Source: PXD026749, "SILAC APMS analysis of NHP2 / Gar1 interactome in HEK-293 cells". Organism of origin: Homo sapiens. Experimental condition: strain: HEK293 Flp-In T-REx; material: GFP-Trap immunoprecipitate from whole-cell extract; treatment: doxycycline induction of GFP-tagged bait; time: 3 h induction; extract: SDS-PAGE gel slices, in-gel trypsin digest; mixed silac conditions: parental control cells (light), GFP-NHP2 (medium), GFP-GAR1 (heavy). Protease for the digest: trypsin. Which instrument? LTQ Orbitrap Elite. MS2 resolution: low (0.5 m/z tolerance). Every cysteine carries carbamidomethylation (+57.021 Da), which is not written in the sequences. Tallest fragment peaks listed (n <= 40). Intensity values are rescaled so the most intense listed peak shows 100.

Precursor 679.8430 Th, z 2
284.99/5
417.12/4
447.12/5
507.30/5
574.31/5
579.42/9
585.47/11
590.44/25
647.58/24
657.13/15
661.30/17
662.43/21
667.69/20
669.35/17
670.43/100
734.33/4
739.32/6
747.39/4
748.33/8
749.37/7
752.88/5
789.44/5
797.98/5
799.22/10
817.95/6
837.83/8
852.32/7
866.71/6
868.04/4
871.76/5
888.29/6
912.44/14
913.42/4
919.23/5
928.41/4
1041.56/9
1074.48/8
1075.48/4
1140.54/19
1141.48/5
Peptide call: AM[+15.9949]VEYEIDLQK[+4.0251] [high]
PTMs: oxidation on M2 and a SILAC label on K11; Molecular formula: C59H91[2H]4N13O21S; Calculated monoisotopic mass: 1357.6737 Da; Explained intensity: 38%; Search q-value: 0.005; Protein's organism: Homo sapiens; Precursor neutral mass: 1357.671 Da
Interpreted peaks: 447.12: b4, 507.30: y4, 670.43: parent-18^2, 739.32: b6, 852.32: b7, 912.44: y7, 913.42: y7 M+1, 1041.56: y8, 1140.54: y9, 1141.48: y9 M+1